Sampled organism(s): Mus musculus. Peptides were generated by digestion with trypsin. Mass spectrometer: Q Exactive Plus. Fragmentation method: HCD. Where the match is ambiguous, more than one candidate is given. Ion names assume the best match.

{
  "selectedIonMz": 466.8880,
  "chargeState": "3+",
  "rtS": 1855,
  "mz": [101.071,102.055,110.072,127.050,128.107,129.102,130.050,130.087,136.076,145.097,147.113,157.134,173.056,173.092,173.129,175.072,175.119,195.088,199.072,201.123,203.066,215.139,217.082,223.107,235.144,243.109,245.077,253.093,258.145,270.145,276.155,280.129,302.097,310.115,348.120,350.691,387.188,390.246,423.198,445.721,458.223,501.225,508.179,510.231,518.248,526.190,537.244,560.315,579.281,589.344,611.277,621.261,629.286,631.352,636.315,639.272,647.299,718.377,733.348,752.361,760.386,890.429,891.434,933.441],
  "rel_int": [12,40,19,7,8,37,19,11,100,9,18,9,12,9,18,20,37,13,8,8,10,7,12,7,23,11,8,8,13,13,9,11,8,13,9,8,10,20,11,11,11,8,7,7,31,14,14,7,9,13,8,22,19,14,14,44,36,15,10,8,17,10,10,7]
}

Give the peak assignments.
Imm-Q (101.07) | Imm-E (102.06) | Imm-H (110.07) | y1-H2O+ (129.10) | y1-NH3+ (130.09) | y1+ (147.11) | y2-H2O+ (258.15) | y2+ (276.16) | int GHD (310.12) | y3-NH3+ (387.19) | b4+ (423.20) | y4-NH3+ (501.23) | b5+ (510.23) | y9-H2O++ (537.24) | a6+ (611.28) | b6-H2O+ (621.26) | y5-H2O+ (629.29) | b6+ (639.27) | y5+ (647.30) | b7+ (752.36) | y6+ (760.39)

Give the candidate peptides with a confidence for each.
IGHDSELENQEK
Conf.: 99%

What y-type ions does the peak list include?
y1, y2, y5 and y6.

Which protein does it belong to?
Cytoplasmic dynein 1 intermediate chain 1 (Dync1i1, O88485), residues 176 to 187.